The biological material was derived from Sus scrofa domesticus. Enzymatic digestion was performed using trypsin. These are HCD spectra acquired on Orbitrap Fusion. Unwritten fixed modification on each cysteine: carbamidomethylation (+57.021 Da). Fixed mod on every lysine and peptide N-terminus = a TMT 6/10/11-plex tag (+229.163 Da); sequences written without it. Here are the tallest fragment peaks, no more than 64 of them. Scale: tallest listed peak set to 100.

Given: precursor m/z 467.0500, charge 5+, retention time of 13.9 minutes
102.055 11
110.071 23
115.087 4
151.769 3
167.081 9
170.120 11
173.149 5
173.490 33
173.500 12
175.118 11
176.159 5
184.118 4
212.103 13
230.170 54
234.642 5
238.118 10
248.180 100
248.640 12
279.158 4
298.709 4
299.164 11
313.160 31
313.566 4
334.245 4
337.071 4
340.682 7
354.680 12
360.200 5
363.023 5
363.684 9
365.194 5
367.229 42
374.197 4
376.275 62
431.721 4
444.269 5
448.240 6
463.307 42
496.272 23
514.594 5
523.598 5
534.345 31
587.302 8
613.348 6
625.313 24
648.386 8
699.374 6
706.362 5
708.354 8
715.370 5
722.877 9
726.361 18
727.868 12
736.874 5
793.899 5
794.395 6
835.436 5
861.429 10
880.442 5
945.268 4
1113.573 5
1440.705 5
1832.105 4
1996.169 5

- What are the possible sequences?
  HEETPGHRPTTNPNASK - 99%

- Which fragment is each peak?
  376.275 -> y1 | 463.307 -> y2 | 534.345 -> y3 | 648.386 -> y4 | 367.229 -> b1 | 184.118 -> b1(2+) | 496.272 -> b2 | 248.640 -> b2(2+) | 625.313 -> b3 | 313.160 -> b3(2+) | 726.361 -> b4 | 363.684 -> b4(2+) | 880.442 -> b6 | 587.302 -> b8(2+) | 736.874 -> b11(2+) | 793.899 -> b12(2+) | 708.354 -> b4-H2O | 354.680 -> b4-H2O(2+) | 431.721 -> b6-H2O(2+) | 727.868 -> b11-H2O(2+) | 212.103 -> int NP | 448.240 -> int PGHR | 102.055 -> Imm-E | 110.071 -> Imm-H | 230.170 -> whole tag | 794.395 -> b12(2+) 13C

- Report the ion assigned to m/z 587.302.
  At m/z 587.302 the ion is b8(2+), which denotes the first 8 residues (HEETPGHR), charge 2+.

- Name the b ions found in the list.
  b1, b2, b3, b4, b6, b8, b11 and b12.

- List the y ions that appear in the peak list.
  y1, y2, y3 and y4.

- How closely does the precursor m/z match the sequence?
  By calculation the m/z is 467.0499, which means an error of +0.1 ppm.